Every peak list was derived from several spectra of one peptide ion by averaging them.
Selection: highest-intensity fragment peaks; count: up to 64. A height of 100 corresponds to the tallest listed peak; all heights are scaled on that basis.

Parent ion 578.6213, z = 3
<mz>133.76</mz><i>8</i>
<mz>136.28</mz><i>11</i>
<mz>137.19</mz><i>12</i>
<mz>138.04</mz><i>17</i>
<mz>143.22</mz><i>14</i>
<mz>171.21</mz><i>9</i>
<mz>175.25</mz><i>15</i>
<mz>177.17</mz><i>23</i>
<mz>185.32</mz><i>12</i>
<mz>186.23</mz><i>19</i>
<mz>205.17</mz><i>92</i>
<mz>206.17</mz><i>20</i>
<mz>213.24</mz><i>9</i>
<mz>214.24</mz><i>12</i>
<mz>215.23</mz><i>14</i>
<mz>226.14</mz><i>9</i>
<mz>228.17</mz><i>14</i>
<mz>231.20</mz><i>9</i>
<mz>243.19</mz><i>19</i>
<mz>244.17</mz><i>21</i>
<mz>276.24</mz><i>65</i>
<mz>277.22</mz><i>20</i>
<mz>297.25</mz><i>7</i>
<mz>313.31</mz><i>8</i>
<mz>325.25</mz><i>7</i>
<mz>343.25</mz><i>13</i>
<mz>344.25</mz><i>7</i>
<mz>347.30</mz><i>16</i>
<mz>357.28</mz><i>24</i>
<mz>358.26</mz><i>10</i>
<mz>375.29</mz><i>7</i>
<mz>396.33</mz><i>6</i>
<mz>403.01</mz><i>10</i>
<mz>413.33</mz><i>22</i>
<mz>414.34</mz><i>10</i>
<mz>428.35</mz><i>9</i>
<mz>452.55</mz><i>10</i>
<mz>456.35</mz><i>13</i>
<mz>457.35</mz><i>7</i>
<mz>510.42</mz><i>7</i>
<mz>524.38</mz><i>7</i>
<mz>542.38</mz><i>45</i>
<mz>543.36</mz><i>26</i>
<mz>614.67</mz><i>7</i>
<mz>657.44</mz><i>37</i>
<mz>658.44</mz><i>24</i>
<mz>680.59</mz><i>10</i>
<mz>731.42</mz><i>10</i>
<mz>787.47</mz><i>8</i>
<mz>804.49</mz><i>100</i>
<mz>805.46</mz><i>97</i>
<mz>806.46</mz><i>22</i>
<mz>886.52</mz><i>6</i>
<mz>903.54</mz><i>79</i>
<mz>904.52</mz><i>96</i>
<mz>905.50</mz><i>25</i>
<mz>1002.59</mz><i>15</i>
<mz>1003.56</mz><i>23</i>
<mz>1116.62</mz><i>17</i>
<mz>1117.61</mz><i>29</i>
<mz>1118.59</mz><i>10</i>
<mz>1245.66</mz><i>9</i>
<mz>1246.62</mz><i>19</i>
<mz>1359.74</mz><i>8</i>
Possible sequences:
1. FGAVLEN(deam)VVFDEHTR (0.99)
Mods: deamidation on N7
Elemental formula: C78H116N20O25
Theoretical neutral mass: 1732.8420 Da
Stretches of unproven order: F1-G2, A3-V4, H13-T14
Annotation:
<mz>133.76</mz><i>8</i> ?
<mz>136.28</mz><i>11</i> ?
<mz>137.19</mz><i>12</i> ?
<mz>138.04</mz><i>17</i> ?
<mz>143.22</mz><i>14</i> ?
<mz>171.21</mz><i>9</i> ?
<mz>175.25</mz><i>15</i> y1
<mz>177.17</mz><i>23</i> a2
<mz>185.32</mz><i>12</i> ?
<mz>186.23</mz><i>19</i> ?
<mz>205.17</mz><i>92</i> b2
<mz>206.17</mz><i>20</i> ?
<mz>213.24</mz><i>9</i> ?
<mz>214.24</mz><i>12</i> ?
<mz>215.23</mz><i>14</i> ?
<mz>226.14</mz><i>9</i> ?
<mz>228.17</mz><i>14</i> ?
<mz>231.20</mz><i>9</i> ?
<mz>243.19</mz><i>19</i> ?
<mz>244.17</mz><i>21</i> ?
<mz>276.24</mz><i>65</i> y2 or b3
<mz>277.22</mz><i>20</i> ?
<mz>297.25</mz><i>7</i> ?
<mz>313.31</mz><i>8</i> ?
<mz>325.25</mz><i>7</i> ?
<mz>343.25</mz><i>13</i> ?
<mz>344.25</mz><i>7</i> ?
<mz>347.30</mz><i>16</i> a4
<mz>357.28</mz><i>24</i> b4-H2O
<mz>358.26</mz><i>10</i> ?
<mz>375.29</mz><i>7</i> b4
<mz>396.33</mz><i>6</i> y3-NH3
<mz>403.01</mz><i>10</i> y6++
<mz>413.33</mz><i>22</i> y3
<mz>414.34</mz><i>10</i> ?
<mz>428.35</mz><i>9</i> ?
<mz>452.55</mz><i>10</i> y7++
<mz>456.35</mz><i>13</i> ?
<mz>457.35</mz><i>7</i> ?
<mz>510.42</mz><i>7</i> ?
<mz>524.38</mz><i>7</i> y4-H2O
<mz>542.38</mz><i>45</i> y4
<mz>543.36</mz><i>26</i> ?
<mz>614.67</mz><i>7</i> ?
<mz>657.44</mz><i>37</i> y5
<mz>658.44</mz><i>24</i> ?
<mz>680.59</mz><i>10</i> y11++
<mz>731.42</mz><i>10</i> ?
<mz>787.47</mz><i>8</i> y6-NH3
<mz>804.49</mz><i>100</i> y6
<mz>805.46</mz><i>97</i> ?
<mz>806.46</mz><i>22</i> ?
<mz>886.52</mz><i>6</i> y7-NH3
<mz>903.54</mz><i>79</i> y7
<mz>904.52</mz><i>96</i> ?
<mz>905.50</mz><i>25</i> ?
<mz>1002.59</mz><i>15</i> y8
<mz>1003.56</mz><i>23</i> ?
<mz>1116.62</mz><i>17</i> ?
<mz>1117.61</mz><i>29</i> y9
<mz>1118.59</mz><i>10</i> y9 isotope
<mz>1245.66</mz><i>9</i> ?
<mz>1246.62</mz><i>19</i> y10
<mz>1359.74</mz><i>8</i> y11

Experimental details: Species sampled: Zea mays. Fragment ions were generated by HCD. Fragments were measured at unit resolution, so match them within 0.5 m/z.